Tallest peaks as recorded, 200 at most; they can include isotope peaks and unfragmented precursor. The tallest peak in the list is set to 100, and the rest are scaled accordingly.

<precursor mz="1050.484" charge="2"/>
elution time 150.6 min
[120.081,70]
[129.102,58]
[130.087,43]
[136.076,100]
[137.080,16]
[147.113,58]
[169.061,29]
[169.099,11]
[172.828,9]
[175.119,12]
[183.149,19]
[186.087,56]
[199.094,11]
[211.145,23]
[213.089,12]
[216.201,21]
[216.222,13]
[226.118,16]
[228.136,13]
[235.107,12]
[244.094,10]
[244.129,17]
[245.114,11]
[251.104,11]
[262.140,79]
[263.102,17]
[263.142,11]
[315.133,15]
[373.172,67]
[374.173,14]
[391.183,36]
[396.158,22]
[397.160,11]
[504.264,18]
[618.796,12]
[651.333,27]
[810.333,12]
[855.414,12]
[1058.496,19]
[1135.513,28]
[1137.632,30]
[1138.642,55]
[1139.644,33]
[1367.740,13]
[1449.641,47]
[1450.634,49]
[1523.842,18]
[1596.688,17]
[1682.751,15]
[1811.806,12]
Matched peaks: 147.113 y1 +K, 262.140 y2 +D, 391.183 y3 +E, 504.264 y4 +I, 651.333 y5 +F, 186.087 b2 +GQ, 315.133 b3 +E, 1058.496 b9, 1449.641 b12 +FED, 1596.688 b13 +F, 129.102 y1-H2O, 130.087 y1-NH3, 244.129 y2-H2O, 245.114 y2-NH3, 373.172 y3-H2O, 169.061 b2-NH3, 183.149 internal-PL-CO, 211.145 internal-PL, 235.107 internal-FD-CO, 263.102 internal-FD, 120.081 Imm-F, 263.142 y2 isotope, 374.173 y3-H2O isotope, 1450.634 b12 isotope
Leading candidate: GQEPLDRFDFEDFIEDK (high, 99%)
PTMs: none; Elemental formula: C94H134N22O33; Calculated monoisotopic mass: 2098.9484 Da; Explained intensity: 61%; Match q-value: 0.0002; Taxon: Proteus mirabilis; Neutral mass: 2098.953 Da; Order taken from the database: G1-Q2, P4-D9, F10-D12

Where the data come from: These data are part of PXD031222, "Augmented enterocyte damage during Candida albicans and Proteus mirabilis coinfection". Species in the dataset: Candida albicans and Proteus mirabilis HI4320. Sample conditions: strain: HI4320; medium: KBM cell culture medium; treatment: none (unconditioned medium); time: 5 h. Protease for the digest: trypsin. Run on Q Exactive HF.